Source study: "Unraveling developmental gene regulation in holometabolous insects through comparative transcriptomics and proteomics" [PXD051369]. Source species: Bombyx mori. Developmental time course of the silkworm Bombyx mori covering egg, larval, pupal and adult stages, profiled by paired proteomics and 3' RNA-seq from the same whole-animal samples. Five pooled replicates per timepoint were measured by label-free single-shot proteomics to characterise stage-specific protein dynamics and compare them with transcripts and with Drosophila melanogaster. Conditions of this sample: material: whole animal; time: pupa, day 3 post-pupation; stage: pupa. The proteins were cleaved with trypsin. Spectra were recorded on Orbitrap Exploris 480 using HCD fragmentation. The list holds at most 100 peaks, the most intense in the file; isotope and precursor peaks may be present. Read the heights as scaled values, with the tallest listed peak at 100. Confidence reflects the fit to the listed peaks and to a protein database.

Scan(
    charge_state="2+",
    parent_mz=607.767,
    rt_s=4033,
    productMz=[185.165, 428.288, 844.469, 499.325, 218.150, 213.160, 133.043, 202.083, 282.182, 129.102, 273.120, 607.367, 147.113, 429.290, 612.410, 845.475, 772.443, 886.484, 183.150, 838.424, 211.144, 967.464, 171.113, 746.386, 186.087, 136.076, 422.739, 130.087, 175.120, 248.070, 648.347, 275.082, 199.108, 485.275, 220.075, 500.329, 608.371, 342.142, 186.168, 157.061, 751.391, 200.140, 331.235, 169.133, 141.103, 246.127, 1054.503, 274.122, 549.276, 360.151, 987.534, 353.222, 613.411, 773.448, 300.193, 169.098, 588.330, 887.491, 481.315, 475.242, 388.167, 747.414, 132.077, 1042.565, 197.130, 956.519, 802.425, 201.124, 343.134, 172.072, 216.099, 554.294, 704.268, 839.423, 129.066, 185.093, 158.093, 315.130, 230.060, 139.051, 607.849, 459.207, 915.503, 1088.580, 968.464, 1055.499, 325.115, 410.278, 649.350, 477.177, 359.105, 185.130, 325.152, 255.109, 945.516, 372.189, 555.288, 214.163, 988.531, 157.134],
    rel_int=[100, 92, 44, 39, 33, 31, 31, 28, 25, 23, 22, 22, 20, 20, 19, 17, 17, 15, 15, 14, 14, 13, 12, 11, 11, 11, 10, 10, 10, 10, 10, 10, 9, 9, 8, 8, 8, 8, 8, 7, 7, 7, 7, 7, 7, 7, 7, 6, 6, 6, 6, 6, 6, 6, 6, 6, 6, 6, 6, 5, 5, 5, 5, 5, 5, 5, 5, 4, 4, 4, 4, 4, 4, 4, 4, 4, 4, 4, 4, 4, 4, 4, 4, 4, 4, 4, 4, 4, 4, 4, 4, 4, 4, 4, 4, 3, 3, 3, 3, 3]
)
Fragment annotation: 175.120 is y1 +R; 475.242 is y3 +NW; 588.330 is y4 +L; 751.391 is y5 +Y; 838.424 is y6 +S; 967.464 is y7 +E; 1054.503 is y8 +S; 248.070 is b2 +C(cam)S; 158.093 is y1-NH3; 230.060 is b2-H2O; 359.105 is b3-H2O; 133.043 is a1; 220.075 is a2; 136.076 is imm(Y); 839.423 is y6 M+1; 968.464 is y7 M+1; 1055.499 is y8 M+1
Best hit: C(cam)SESYLNWR
Reliability: 0.90
Close rivals: -
PTMs: carbamidomethylation on C1
Intensity explained: 13%
Backbone bonds with an ion: 7 of 8
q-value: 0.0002
Source protein: trypsin (A0A8R2QYS1)
Position in protein: 272-280
Organism: Bombyx mori
Precursor neutral mass: 1213.519 Da
Residues the ladder does not order: N7-W8
Another precursor seems to contribute: GNPTPVVSWTR, 2+, precursor 607.32. Ions: 172.072 is b2; 648.347 is y5; 747.414 is y6; 844.469 is y7; 945.516 is y8